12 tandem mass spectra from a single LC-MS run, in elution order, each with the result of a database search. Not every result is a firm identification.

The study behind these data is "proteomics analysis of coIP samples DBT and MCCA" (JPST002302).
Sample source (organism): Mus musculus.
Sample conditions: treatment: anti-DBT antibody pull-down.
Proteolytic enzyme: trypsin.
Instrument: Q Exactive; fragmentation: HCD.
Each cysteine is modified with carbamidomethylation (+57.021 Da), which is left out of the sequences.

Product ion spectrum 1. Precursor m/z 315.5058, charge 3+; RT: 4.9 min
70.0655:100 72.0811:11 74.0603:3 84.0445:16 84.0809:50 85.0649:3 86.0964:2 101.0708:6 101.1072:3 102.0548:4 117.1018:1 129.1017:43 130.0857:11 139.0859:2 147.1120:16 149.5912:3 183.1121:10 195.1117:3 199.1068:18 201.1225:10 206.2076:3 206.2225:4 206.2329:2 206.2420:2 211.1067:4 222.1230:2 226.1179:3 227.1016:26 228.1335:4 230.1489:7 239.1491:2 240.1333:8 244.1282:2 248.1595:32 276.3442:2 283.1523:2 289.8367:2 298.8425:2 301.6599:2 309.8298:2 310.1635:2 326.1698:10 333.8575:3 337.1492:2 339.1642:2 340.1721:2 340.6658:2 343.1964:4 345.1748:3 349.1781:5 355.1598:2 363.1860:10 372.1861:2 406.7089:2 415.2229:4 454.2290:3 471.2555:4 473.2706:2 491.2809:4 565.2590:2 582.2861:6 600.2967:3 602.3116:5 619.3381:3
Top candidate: unknown

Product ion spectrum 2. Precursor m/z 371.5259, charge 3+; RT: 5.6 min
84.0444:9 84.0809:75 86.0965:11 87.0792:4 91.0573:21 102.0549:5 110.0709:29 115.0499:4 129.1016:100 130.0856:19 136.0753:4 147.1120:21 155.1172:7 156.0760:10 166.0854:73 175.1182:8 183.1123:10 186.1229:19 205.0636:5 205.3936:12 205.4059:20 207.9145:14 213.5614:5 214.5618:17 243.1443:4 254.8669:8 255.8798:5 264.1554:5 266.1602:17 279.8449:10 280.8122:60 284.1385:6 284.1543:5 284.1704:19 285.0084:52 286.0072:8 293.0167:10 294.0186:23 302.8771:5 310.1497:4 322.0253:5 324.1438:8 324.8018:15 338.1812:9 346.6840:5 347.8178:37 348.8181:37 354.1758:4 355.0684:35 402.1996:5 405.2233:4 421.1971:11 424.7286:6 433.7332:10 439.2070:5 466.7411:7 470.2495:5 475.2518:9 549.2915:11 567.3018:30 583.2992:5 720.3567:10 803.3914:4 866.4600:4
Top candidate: VM[+15.9949]GGGKPWHK - fairly confident
Chemical formula: C50H77N15O12S; Share of listed intensity explained: 36%; Bond coverage: 6 of 9; Residues whose order the peaks leave open: V1-M2, G4-K6
Ions assigned: 129.10 [y1-H2O], 84.08 [imm(K-NH3)], 567.30 [y4], 110.07 [imm(H)], 147.11 [y1], 284.17 [y2], 130.09 [y1-NH3], 266.16 [y2-H2O], 549.29 [y4-H2O], 433.73 [y8^2], 183.11 [b2-CH4SO], 470.25 [y3], 284.15 [y4^2], 354.18 [b5-CH4SO], 405.22 [y7^2], 866.46 [y8]

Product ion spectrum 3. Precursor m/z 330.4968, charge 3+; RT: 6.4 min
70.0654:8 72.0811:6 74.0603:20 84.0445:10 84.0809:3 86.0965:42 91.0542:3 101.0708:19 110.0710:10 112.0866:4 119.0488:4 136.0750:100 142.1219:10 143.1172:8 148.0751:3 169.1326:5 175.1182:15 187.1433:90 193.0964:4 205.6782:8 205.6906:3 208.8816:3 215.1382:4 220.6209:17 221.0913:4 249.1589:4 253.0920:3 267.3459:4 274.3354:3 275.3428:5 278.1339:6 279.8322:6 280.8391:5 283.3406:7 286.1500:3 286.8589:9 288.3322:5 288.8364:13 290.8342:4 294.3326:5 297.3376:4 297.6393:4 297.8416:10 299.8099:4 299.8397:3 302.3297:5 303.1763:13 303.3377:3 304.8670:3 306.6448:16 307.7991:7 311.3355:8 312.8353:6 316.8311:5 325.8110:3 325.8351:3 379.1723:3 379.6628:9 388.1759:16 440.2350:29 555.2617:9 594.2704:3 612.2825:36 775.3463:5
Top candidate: TIYGDHQR - confident
Chemical formula: C42H64N14O14; Share of listed intensity explained: 72%; Bond coverage: 6 of 7; Residues whose order the peaks leave open: T1-I2
Ions assigned: 136.08 [imm(Y)], 187.14 [a2], 86.10 [imm(L/I)], 612.28 [y5], 440.24 [y3], 74.06 [a1], 101.07 [imm(Q)], 220.62 [y3^2], 388.18 [y6^2], 306.64 [y5^2], 175.12 [y1], 303.18 [y2], 110.07 [imm(H)], 84.04 [imm(Q-NH3)], 555.26 [y4], 379.66 [y6-NH3^2], 278.13 [y4^2], 775.35 [y6], 112.09 [imm(R-NH3)], 221.09 [int. YG], 297.64 [y5-H2O^2], 215.14 [b2], 193.10 [int. YG-CO], 594.27 [y5-H2O], 286.15 [y2-NH3], 253.09 [int. DH], 379.17 [y6-H2O^2]

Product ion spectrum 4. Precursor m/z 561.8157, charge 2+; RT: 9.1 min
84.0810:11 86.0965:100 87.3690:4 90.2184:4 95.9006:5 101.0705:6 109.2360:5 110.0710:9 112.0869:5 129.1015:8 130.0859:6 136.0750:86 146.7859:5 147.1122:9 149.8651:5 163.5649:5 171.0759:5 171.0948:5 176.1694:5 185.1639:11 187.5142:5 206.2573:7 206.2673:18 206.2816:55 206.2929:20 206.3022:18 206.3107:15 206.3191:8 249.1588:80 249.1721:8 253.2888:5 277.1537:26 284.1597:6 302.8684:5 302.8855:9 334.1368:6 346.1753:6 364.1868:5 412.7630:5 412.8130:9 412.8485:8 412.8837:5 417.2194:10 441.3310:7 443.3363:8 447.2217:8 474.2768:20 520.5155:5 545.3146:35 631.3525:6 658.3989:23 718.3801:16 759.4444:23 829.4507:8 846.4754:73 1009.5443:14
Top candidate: IYSTLAGNRK - confident
Chemical formula: C49H83N15O15; Share of listed intensity explained: 62%; Bond coverage: 7 of 9; Residues whose order the peaks leave open: G7-R9
Ions assigned: 86.10 [imm(L/I)], 136.08 [imm(Y)], 249.16 [a2], 846.48 [y8], 545.31 [y5], 277.15 [b2], 759.44 [y7], 658.40 [y6], 474.28 [y4], 1009.54 [y9], 84.08 [imm(K-NH3)], 147.11 [y1], 129.10 [y1-H2O], 447.22 [b4-H2O], 829.45 [y8-NH3], 346.18 [b3-H2O], 130.09 [y1-NH3], 364.19 [b3], 112.09 [imm(R-NH3)]

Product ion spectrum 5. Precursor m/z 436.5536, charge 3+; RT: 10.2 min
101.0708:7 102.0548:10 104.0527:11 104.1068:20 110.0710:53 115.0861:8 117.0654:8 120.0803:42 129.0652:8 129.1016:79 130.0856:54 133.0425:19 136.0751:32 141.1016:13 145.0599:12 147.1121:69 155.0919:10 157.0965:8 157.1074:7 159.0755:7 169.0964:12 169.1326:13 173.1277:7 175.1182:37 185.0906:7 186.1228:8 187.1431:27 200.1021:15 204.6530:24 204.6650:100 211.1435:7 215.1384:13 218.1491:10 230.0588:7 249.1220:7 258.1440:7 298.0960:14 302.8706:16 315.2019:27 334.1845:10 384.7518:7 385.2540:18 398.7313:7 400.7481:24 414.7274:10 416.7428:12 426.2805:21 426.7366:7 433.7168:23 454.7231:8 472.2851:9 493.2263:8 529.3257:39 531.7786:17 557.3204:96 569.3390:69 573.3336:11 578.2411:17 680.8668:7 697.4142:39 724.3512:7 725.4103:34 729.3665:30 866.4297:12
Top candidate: SGTPVHCPSPIR - confident
Chemical formula: C55H90N18O17S; Share of listed intensity explained: 24%; Bond coverage: 8 of 11; Residues whose order the peaks leave open: S1-G2, P4-V5, P10-I11
Ions assigned: 569.34 [y5], 110.07 [imm(H)], 175.12 [y1], 729.37 [y6], 433.72 [y7^2], 133.04 [imm(C(cam))], 385.25 [y3], 531.78 [y9^2], 145.06 [b2], 866.43 [y7], 334.18 [int. PVH], 472.29 [y4], 117.07 [a2], 157.11 [y1-H2O]

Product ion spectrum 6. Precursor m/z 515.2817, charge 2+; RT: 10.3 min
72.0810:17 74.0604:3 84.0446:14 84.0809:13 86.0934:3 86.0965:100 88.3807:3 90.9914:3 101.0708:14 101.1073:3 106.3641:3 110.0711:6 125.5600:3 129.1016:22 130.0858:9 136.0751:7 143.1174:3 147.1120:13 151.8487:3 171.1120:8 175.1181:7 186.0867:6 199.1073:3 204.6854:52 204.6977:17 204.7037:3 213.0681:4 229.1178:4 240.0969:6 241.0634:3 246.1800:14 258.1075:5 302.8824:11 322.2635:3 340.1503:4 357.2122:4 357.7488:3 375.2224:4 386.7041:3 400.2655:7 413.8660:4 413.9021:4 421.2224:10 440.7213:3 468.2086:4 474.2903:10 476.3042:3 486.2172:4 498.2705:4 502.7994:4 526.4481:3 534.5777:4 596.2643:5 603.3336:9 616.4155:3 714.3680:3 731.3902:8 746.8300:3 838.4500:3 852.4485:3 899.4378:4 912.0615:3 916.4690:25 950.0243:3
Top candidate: IGQQEVEVK - confident
Chemical formula: C44H76N12O16; Share of listed intensity explained: 61%; Bond coverage: 8 of 8; Residues whose order the peaks leave open: none
Ions assigned: 86.10 [imm(L/I)], 916.47 [y8], 129.10 [y1-H2O], 72.08 [imm(V)], 84.04 [imm(E-H2O)], 101.07 [imm(Q)], 246.18 [y2], 84.08 [imm(K-NH3)], 147.11 [y1], 474.29 [y4], 421.22 [y7-H2O^2], 130.09 [y1-NH3], 603.33 [y5], 171.11 [b2], 731.39 [y6], 240.10 [int. QE-H2O], 186.09 [int. GQ], 258.11 [int. QE], 486.22 [int. QEVE], 357.21 [y3-H2O], 229.12 [int. EV], 375.22 [y3], 899.44 [y8-NH3], 143.12 [a2], 714.37 [y6-NH3], 101.11 [imm(K)]

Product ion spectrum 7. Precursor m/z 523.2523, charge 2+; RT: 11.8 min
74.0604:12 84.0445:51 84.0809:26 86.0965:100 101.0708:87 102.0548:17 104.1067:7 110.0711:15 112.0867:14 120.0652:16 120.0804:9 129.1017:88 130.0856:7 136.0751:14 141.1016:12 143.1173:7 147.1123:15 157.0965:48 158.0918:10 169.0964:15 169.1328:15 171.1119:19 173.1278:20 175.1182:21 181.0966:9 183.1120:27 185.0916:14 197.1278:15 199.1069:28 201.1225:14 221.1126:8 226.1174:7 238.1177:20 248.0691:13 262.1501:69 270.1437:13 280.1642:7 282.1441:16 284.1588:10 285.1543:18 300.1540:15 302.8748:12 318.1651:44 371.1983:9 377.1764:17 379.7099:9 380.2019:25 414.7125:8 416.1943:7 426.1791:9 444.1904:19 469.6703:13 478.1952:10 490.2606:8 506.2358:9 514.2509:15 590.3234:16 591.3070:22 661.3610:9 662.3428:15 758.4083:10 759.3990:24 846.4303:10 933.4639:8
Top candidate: GVQPVSCPTT - confident
Chemical formula: C43H72N12O16S; Share of listed intensity explained: 36%; Bond coverage: 6 of 9; Residues whose order the peaks leave open: G1-V2, P4-S6
Ions assigned: 129.10 [a2], 101.07 [imm(Q)], 84.04 [imm(Q-NH3)], 157.10 [b2], 318.17 [y3], 444.19 [int. PVSC], 285.15 [b3], 102.05 [y1-H2O], 120.07 [y1], 300.15 [y3-H2O], 514.25 [p-H2O^2], 74.06 [imm(T)], 284.16 [int. PVS], 478.20 [y4], 221.11 [y2]

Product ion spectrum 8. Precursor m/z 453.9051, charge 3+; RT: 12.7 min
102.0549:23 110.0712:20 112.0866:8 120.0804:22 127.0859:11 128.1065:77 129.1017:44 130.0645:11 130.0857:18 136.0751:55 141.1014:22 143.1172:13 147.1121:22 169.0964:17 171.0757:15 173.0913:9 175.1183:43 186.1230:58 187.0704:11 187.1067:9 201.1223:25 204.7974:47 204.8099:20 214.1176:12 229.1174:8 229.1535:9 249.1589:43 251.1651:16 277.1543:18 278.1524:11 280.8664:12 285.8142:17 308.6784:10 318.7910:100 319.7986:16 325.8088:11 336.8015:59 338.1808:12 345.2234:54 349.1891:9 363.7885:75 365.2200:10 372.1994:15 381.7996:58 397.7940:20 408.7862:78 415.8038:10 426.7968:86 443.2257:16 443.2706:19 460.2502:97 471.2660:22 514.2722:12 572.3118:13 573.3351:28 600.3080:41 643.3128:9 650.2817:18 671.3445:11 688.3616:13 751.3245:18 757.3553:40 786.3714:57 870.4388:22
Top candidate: NVIYINETHTR - confident
Chemical formula: C59H94N18O19; Share of listed intensity explained: 17%; Bond coverage: 6 of 10; Residues whose order the peaks leave open: N1-V2, I3-Y4, T8-T10
Ions assigned: 186.12 [a2], 136.08 [imm(Y)], 175.12 [y1], 757.36 [y6], 102.05 [imm(E)], 870.44 [y7], 110.07 [imm(H)], 214.12 [b2], 514.27 [y4], 643.31 [y5], 112.09 [imm(R-NH3)]

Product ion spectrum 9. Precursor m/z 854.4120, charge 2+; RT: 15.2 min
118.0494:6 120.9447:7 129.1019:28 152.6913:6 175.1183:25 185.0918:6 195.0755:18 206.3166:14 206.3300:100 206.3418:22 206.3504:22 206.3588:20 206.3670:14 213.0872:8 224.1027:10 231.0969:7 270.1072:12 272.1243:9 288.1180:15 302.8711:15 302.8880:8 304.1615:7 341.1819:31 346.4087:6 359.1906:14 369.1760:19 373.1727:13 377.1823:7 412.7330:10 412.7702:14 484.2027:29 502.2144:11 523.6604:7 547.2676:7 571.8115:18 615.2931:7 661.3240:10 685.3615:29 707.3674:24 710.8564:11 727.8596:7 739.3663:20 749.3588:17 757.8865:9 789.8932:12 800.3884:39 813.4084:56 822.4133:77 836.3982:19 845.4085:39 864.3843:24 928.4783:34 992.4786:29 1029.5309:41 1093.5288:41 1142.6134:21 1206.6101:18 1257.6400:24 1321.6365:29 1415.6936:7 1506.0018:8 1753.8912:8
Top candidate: KEDELQEMTVKDSR - fairly confident
Chemical formula: C69H118N20O28S; Share of listed intensity explained: 16%; Bond coverage: 5 of 13; Residues whose order the peaks leave open: K1-D3, Q6-K11, D12-S13
Ions assigned: 1093.53 [y9], 845.41 [p-H2O^2], 484.20 [b4-H2O], 175.12 [y1], 1206.61 [y10], 373.17 [b3], 502.21 [b4], 615.29 [b5], 547.27 [y9^2], 377.18 [y3]

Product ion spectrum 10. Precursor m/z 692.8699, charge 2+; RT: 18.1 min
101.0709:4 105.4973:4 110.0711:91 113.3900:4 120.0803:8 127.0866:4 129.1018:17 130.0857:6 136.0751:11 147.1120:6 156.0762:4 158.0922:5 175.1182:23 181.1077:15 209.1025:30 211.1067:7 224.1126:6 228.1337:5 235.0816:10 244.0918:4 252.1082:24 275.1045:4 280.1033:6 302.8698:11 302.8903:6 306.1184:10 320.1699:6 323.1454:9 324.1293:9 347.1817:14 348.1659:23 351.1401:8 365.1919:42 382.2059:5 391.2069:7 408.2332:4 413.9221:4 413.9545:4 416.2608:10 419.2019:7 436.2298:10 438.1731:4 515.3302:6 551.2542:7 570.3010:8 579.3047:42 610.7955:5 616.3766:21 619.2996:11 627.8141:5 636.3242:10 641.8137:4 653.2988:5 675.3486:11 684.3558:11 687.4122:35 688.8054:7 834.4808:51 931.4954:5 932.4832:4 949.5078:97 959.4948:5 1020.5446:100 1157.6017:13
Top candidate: INHADFATVQLR - confident
Chemical formula: C61H97N19O18; Share of listed intensity explained: 80%; Bond coverage: 10 of 11; Residues whose order the peaks leave open: Q10-L11
Ions assigned: 1020.54 [y9], 949.51 [y8], 110.07 [imm(H)], 834.48 [y7], 579.30 [y10^2], 365.19 [b3], 687.41 [y6], 209.10 [int. HA], 252.11 [int. NH], 175.12 [y1], 348.17 [b3-NH3], 616.38 [y5], 181.11 [int. HA-CO], 347.18 [b3-H2O], 1157.60 [y10], 684.36 [p-NH3^2], 416.26 [y3], 636.32 [y11^2], 436.23 [b4], 324.13 [int. HAD], 323.15 [int. NHA], 120.08 [imm(F)], 570.30 [y10-H2O^2], 211.11 [b2-NH3], 419.20 [b4-NH3], 551.25 [b5], 515.33 [y4], 224.11 [int. NH-CO], 627.81 [y11-NH3^2], 228.13 [b2], 158.09 [y1-NH3], 931.50 [y8-H2O], 101.07 [imm(Q)], 438.17 [int. NHAD], 932.48 [y8-NH3], 408.23 [a4]

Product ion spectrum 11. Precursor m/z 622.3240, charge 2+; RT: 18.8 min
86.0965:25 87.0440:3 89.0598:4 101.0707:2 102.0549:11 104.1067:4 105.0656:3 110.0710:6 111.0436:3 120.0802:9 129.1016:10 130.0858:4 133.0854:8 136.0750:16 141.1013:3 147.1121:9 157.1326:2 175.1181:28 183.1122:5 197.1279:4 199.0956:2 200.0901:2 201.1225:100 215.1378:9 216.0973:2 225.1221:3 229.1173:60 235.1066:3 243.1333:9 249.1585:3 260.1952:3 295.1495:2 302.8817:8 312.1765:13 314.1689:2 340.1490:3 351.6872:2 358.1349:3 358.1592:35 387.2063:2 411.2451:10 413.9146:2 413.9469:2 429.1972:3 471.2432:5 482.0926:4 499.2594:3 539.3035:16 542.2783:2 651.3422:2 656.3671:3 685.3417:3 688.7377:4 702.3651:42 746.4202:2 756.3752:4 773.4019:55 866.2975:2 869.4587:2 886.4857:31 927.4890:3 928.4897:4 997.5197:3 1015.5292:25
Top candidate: DLELAYQVHR - confident
Chemical formula: C55H86N16O17; Share of listed intensity explained: 81%; Bond coverage: 8 of 9; Residues whose order the peaks leave open: D1-L2
Ions assigned: 201.12 [a2], 229.12 [b2], 773.40 [y6], 702.37 [y5], 358.16 [b3], 886.49 [y7], 175.12 [y1], 86.10 [imm(L/I)], 1015.53 [y8], 136.08 [imm(Y)], 539.30 [y4], 312.18 [y2], 102.05 [imm(E)], 411.25 [y3], 243.13 [int. LE], 215.14 [int. LE-CO], 110.07 [imm(H)], 471.24 [b4], 756.38 [y6-NH3], 997.52 [y8-H2O], 685.34 [y5-NH3], 225.12 [int. LE-H2O], 340.15 [b3-H2O], 499.26 [y8-H2O^2], 235.11 [int. AY], 387.21 [y6^2], 295.15 [y2-NH3], 314.17 [int. ELA], 869.46 [y7-NH3], 351.69 [y5^2], 542.28 [b5], 101.07 [imm(Q)]

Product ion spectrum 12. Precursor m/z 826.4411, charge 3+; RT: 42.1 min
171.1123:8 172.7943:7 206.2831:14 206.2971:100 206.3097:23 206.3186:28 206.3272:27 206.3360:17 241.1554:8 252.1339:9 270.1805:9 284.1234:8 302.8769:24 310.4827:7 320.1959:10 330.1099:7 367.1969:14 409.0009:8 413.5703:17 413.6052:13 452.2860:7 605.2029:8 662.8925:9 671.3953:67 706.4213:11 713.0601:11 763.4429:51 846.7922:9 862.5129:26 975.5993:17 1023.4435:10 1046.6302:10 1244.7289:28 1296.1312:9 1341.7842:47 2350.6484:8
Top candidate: ESMQM[+15.9949]SLSLLPPTALVGLITFGR - fairly confident or ESM[+15.9949]QMSLSLLPPTALVGLITFGR - doubtful
Localization is not certain.
Chemical formula: C110H185N27O33S2; Share of listed intensity explained: 46%; Bond coverage: 8 of 22; Residues whose order the peaks leave open: E1-L9, P12-T13, L18-R23
Ions assigned (top candidate): 671.40 [y13^2], 763.44 [y7], 1341.78 [y13], 1244.73 [y12], 862.51 [y8], 975.60 [y9], 367.20 [int. PPTA], 706.42 [y6], 1046.63 [y10], 1023.44 [b9], 270.18 [int. LVG], 171.11 [int. GL], 605.20 [b5-H2O], 330.11 [b3-H2O]